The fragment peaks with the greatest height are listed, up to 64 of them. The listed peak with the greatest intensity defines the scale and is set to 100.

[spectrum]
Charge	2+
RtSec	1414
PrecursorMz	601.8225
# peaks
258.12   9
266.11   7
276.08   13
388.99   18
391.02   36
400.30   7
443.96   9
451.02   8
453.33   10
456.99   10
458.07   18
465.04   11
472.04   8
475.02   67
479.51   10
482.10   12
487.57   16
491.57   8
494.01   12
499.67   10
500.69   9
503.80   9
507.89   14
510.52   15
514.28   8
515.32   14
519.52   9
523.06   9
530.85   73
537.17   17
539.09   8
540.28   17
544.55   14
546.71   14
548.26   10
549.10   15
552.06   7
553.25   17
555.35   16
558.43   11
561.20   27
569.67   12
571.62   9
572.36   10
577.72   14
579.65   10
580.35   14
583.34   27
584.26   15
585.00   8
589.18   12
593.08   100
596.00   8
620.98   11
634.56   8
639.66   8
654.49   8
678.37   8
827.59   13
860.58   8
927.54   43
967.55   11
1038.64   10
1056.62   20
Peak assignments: y2 +EK at 276.08, y3 +D at 391.02, y5 +GT at 549.10, y6 +E at 678.37, b6 at 654.49, b9 +GTD at 927.54, b10 +E at 1056.62, y2-H2O at 258.12, y5-H2O^2+ at 266.11, p-H2O^2+ at 593.08
Peptide: RIALAEGTDEK
How sure: 95%
PTMs: none
Mass error: +0.2 ppm
Precursor neutral mass: 1201.630 Da

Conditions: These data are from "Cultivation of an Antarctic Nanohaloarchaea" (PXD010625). Sample details: run type: fraction series; organism: Candidatus Nanohaloarchaeum antarcticus with Halorubrum lacusprofundi (enrichment co-culture); material: cells (whole cell protein extract); extract: SDS-PAGE gel slice, in-gel trypsin digest; fraction: gel slice above 315 kDa. Enzymatic digestion was performed using trypsin. The measurements were made on Orbitrap Fusion Lumos. Expect fragment mass errors of up to 0.5 m/z.